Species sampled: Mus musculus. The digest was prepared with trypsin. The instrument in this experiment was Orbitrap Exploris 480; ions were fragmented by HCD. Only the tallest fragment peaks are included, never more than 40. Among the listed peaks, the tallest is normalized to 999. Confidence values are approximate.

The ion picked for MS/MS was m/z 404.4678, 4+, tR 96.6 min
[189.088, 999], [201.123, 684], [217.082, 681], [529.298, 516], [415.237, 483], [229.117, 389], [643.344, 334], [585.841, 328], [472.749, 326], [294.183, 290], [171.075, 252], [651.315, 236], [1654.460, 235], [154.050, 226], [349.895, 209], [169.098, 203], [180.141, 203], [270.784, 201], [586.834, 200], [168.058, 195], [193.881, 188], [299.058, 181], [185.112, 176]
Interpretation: SEIDLLDIRHEFK, probability 99%
Formula: C72H115N19O23
Share of listed intensity explained: 65%
Organism: Mus musculus
Order not fixed by the main ion series: S1-E2, I8-E11, F12-K13
Fragment matches:
[189.088, 999] (a2), [201.123, 684] (ID-28 internal), [217.082, 681] (b2), [529.298, 516] (y8^2), [415.237, 483] (y6^2), [229.117, 389] (ID internal), [643.344, 334] (y10^2), [585.841, 328] (y9^2), [472.749, 326] (y7^2), [294.183, 290] (y2), [171.075, 252] (?), [651.315, 236] (?), [1654.460, 235] (?), [154.050, 226] (?), [349.895, 209] (?), [169.098, 203] (?), [180.141, 203] (?), [270.784, 201] (?), [586.834, 200] (?), [168.058, 195] (?), [193.881, 188] (?), [299.058, 181] (?), [185.112, 176] (?)